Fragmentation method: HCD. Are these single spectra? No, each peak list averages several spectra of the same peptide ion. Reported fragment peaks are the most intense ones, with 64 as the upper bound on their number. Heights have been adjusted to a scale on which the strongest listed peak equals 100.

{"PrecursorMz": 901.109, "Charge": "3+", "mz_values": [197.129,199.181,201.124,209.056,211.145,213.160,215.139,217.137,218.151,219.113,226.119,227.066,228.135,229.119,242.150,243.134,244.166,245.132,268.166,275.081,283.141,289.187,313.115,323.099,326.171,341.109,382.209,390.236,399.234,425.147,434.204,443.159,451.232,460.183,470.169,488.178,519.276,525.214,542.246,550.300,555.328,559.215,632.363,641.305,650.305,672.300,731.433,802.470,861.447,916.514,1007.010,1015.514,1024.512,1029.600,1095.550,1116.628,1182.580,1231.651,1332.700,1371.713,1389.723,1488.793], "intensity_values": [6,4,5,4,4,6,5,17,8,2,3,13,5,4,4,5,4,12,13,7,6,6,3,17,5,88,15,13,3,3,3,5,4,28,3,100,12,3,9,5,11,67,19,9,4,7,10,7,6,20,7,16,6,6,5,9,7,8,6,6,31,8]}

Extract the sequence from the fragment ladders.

The precursor sits at m/z 901.109 with charge 3+, so the neutral mass is 2700.305 Da.

From the C-terminus, the y series, with water plus one proton (19.018) as its origin:
y2 218.151: +199.133 = a gap (could be A + K, in either order)
y3 289.187: +71.036 = A
y4 390.236: +101.049 = T
y5 519.276: +129.040 = E
y6 632.363: +113.087 = L/I
y7 731.433: +99.070 = V
y8 802.470: +71.037 = A
y9 916.514: +114.044 = N
y10 1029.600: +113.086 = L/I
y11 1116.628: +87.028 = S
y12 1231.651: +115.023 = D
y13 1332.700: +101.049 = T
y14 1389.723: +57.023 = G
y15 1488.793: +99.070 = V
How far from the last y ion to MH+? 1212.52 = an unread stretch

The b series is read from the N-terminus and starts from a proton (1.007):
b 227.066: +226.059 = an unread stretch
b 341.109: +114.043 = N
b 488.178: +147.069 = F
b 559.215: +71.037 = A
b 672.300: +113.085 = L/I

Given the precursor mass, the b ion at 672.300 and the y ion at 1488.793 break bonds that are 541.23 apart: an unread stretch

What the steps support is <226.059>NFAL<541.23>VGTDSLNAVLETA<199.133>; they leave the rest open. Read L as L or I.

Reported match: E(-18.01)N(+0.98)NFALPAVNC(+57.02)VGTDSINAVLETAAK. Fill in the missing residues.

Gap 226.059 -> E(-18.01)N(+0.98) (226.059)
Gap 541.23 -> PAVNC(+57.02) (541.232)
Gap 199.133 -> AK (199.132)
Total: 2700.306 Da calculated, 2700.305 Da from the precursor.

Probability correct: 85%
Other possibilities: E(-18.01)NN(+0.98)FALPAVNC(+57.02)VGTDSINAVLETAAK (prob. 10%)
Ions assigned (top candidate): 218.151 (y2) | 289.187 (y3) | 390.236 (y4) | 519.276 (y5) | 632.363 (y6) | 731.433 (y7) | 802.470 (y8) | 916.514 (y9) | 1029.600 (y10) | 1116.628 (y11) | 1231.651 (y12) | 1332.700 (y13) | 1389.723 (y14) | 1488.793 (y15) | 1015.514 (y20^2) | 227.066 (b2) | 341.109 (b3) | 488.178 (b4) | 559.215 (b5) | 672.300 (b6) | 201.124 (y2-17) | 550.300 (y11-17^2) | 1371.713 (y14-18) | 1007.010 (y20-17^2) | 209.056 (b2-18) | 323.099 (b3-18) | 470.169 (b4-18) | 313.115 (a3) | 460.183 (a4) | 211.145 (int LP) | 213.160 (int VL) | 215.139 (int LE-28) | 219.113 (int FA) | 228.135 (int IN) | 243.134 (int LE) | 268.166 (int PAV) | 275.081 (int NC(+57.02)) | 382.209 (int PAVN) | 542.246 (int PAVNC(+57.02)) | 641.305 (int PAVNC(+57.02)V)